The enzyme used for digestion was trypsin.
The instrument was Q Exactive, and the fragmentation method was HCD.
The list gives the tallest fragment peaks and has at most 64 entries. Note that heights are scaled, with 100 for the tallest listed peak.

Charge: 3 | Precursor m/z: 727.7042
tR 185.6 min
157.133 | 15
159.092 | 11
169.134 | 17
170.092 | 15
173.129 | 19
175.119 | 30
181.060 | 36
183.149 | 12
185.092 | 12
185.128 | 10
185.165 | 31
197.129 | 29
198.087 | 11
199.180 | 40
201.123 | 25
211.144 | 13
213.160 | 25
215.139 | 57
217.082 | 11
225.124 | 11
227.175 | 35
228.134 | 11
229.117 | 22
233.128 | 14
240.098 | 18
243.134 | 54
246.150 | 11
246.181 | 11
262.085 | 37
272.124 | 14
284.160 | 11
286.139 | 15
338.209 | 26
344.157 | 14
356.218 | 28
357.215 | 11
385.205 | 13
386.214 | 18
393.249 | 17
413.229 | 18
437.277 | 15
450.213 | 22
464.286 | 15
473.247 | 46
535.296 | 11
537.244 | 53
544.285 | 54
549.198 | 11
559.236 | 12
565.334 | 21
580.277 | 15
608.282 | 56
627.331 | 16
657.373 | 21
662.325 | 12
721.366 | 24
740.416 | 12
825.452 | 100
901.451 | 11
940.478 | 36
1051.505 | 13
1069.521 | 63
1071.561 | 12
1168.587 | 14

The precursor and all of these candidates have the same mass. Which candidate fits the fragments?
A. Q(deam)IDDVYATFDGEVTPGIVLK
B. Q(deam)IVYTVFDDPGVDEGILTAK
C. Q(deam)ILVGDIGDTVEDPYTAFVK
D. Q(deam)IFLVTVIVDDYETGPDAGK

Best fit: C
Match counts for b and y ions: 1 for A, 1 for B, 14 for C and 1 for D.

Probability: 0.99
Marked peaks: 246.181 y2 +VK; 393.249 y3 +F; 197.129 y3^2; 464.286 y4 +A; 565.334 y5 +T; 825.452 y7 +PY; 413.229 y7^2; 940.478 y8 +D; 1069.521 y9 +E; 1168.587 y10 +V; 243.134 b2 +Q(deam)I; 356.218 b3 +L; 627.331 b6 +VGD; 740.416 b7 +I; 1051.505 y9-H2O; 225.124 b2-H2O; 338.209 b3-H2O; 437.277 b4-H2O; 215.139 a2; 272.124 VGD internal; 286.139 GDI internal; 385.205 LVGD internal; 580.277 PYTAF internal